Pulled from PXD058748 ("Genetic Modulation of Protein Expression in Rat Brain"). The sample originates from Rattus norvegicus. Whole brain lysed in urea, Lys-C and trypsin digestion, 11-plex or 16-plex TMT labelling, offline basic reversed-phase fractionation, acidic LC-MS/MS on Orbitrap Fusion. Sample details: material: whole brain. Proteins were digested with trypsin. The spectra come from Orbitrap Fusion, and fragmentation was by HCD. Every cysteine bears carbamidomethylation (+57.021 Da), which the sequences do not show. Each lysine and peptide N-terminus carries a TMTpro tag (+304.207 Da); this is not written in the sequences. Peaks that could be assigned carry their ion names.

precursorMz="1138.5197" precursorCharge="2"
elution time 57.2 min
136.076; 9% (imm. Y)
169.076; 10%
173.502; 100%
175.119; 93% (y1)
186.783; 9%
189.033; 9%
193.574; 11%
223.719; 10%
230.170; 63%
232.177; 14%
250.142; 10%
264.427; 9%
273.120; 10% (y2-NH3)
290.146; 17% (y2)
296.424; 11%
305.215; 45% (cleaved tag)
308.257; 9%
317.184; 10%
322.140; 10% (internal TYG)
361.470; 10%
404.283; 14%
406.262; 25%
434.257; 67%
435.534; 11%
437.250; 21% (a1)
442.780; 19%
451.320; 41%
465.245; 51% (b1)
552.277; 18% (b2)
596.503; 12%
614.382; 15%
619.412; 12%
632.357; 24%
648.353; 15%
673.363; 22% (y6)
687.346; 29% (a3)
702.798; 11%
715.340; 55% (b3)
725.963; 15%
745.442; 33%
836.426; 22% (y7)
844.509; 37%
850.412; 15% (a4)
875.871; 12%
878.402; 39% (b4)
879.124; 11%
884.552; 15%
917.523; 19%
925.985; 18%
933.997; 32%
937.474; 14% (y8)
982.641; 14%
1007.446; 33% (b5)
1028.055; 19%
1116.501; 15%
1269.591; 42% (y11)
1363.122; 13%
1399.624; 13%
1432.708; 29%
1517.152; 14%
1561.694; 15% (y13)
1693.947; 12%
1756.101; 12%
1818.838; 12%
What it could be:
1. CSYYETCATYGLNVDR, 99%
Intensity explained: 38%
Cleavages seen: 10 of 15
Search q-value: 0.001
Source protein: Arf-GAP with GTPase, ANK repeat and PH domain-containing protein 2 (Agap2, Q8CGU4)
Residues: 536-551
Organism: Rattus norvegicus
Measured neutral mass: 2275.025 Da
Order not shown by the fragments: T6-A8, G11-V14